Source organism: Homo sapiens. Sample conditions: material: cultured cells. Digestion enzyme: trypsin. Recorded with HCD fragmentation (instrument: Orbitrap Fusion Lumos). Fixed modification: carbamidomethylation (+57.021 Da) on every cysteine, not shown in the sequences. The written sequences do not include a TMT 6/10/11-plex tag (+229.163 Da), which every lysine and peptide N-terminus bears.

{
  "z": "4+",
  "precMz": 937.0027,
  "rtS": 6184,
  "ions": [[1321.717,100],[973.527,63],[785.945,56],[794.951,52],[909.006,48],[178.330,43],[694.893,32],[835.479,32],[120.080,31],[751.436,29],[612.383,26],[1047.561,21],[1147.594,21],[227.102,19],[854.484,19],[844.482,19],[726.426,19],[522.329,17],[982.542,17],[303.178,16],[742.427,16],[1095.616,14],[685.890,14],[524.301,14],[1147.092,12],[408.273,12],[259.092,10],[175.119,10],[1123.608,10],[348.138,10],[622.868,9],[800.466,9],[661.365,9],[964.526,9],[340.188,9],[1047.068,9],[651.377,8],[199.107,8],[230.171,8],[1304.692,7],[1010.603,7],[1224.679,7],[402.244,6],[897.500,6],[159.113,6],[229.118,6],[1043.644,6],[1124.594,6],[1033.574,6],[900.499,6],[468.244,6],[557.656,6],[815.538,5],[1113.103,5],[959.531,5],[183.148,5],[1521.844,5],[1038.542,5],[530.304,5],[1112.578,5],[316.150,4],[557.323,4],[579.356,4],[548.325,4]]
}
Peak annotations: 175.119 [y1], 303.178 [y2], 402.244 [y3], 612.383 [y5], 726.426 [y6], 854.484 [y7], 982.542 [y8], 1095.616 [y9], 1224.679 [y10], 1321.717 [y11], 661.365 [y11²⁺], 1521.844 [y13], 815.538 [b3], 408.273 [b3²⁺], 1043.644 [b5], 522.329 [b5²⁺], 579.356 [b6²⁺], 622.868 [b7²⁺], 651.377 [b8²⁺], 694.893 [b9²⁺], 751.436 [b10²⁺], 794.951 [b11²⁺], 844.482 [b12²⁺], 909.006 [b13²⁺], 973.527 [b14²⁺], 1047.068 [b15²⁺], 1112.578 [b16²⁺], 1304.692 [y11-NH3], 685.890 [b9-H2O²⁺], 742.427 [b10-H2O²⁺], 785.945 [b11-H2O²⁺], 835.479 [b12-H2O²⁺], 900.499 [b13-NH3²⁺], 964.526 [b14-H2O²⁺], 1038.542 [b15-NH3²⁺], 1147.092 [b17-H2O²⁺], 1147.594 [b17-NH3²⁺], 199.107 [int(PE-CO)], 227.102 [int(PE)], 229.118 [int(LD)], 259.092 [int(EE)], 316.150 [int(SVE)], 340.188 [int(LPE)], 468.244 [int(PELQ)], 120.080 [F immonium], 230.171 [cleaved tag], 1047.561 [b15²⁺ iso1]
Likeliest peptide: KLDLDNSGSLSVEEFMSLPELQQNPLVQR
Conf.: 0.99
Other contenders: -
Elemental formula: C158[13C]8H272N40[15N]2O53S
Monoisotopic mass: 3743.9810 Da
Protein match: Calcineurin subunit B type 1 (PPP3R1, P63098)
Position in protein: 29-57
Measured neutral mass: 3743.982 Da